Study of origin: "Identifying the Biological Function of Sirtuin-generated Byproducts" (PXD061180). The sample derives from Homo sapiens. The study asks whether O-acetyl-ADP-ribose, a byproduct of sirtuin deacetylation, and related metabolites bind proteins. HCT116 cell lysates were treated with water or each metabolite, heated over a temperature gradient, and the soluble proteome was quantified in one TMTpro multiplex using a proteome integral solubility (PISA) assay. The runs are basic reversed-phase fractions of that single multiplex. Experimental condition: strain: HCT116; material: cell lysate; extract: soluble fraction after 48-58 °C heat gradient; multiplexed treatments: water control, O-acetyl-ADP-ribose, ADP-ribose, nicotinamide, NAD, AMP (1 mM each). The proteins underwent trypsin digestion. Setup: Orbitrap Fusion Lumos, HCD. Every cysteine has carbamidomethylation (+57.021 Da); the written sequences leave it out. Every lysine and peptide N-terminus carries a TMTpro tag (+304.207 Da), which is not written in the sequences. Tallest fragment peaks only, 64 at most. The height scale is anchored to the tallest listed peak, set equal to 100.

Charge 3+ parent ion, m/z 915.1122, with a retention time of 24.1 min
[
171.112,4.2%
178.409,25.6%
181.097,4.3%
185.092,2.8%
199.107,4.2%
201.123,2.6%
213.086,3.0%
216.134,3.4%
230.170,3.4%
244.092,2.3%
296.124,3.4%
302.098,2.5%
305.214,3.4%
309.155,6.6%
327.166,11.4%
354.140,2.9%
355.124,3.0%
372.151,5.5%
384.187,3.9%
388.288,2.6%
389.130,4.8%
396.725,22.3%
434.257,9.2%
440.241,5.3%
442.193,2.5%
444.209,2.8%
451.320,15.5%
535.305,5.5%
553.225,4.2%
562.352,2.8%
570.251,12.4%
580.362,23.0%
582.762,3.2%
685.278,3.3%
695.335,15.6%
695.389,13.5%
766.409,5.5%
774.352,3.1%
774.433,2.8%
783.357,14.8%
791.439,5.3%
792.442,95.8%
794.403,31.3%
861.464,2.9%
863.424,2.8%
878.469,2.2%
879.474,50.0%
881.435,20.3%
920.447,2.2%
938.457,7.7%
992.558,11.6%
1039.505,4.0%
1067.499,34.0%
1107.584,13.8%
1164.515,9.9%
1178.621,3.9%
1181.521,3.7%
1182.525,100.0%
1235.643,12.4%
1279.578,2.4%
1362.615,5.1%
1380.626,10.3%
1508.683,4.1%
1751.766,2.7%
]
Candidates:
1. ETCVSGEDPTQGADLSPDEK (near certain, 99%)
Modifications: only the fixed ones; Chemical formula: C101[13C]14H185N25[15N]4O45S; Mass error: -0.1 ppm; Explained intensity: 88%; Cleavages seen: 19 of 19; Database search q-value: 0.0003; From protein: A-kinase anchor protein 12 (AKAP12, Q02952); Precursor neutral mass: 2742.315 Da; Order not fixed by the main ion series: none
Peak labels:
m/z 171.112: int PT-CO
m/z 181.097: int PT-H2O
m/z 185.092: int SP
m/z 199.107: int PT
m/z 201.123: int LS
m/z 213.086: int DP
m/z 244.092: int GAD
m/z 302.098: int GED
m/z 305.214: cleaved tag
m/z 309.155: int PTQ-H2O
m/z 327.166: int PTQ
m/z 372.151: int QGAD
m/z 384.187: int PTQG
m/z 389.130: int SGED
m/z 396.725: y4 2+
m/z 434.257: b1
m/z 440.241: y5 2+
m/z 442.193: int DPTQ
m/z 451.320: y1
m/z 535.305: b2
m/z 562.352: y2-H2O
m/z 570.251: int PTQGAD
m/z 580.362: y2
m/z 695.335: b3
m/z 695.389: y3
m/z 766.409: a4
m/z 774.433: y4-H2O
m/z 792.442: y4
m/z 794.403: b4
m/z 861.464: y5-H2O
m/z 863.424: b5-H2O
m/z 879.474: y5
m/z 881.435: b5
m/z 920.447: b6-H2O
m/z 938.457: b6
m/z 992.558: y6
m/z 1039.505: a7
m/z 1067.499: b7
m/z 1107.584: y7
m/z 1164.515: b8-H2O
m/z 1178.621: y8
m/z 1182.525: b8
m/z 1235.643: y9
m/z 1279.578: b9
m/z 1362.615: b10-H2O
m/z 1380.626: b10
m/z 1508.683: b11
m/z 1751.766: b14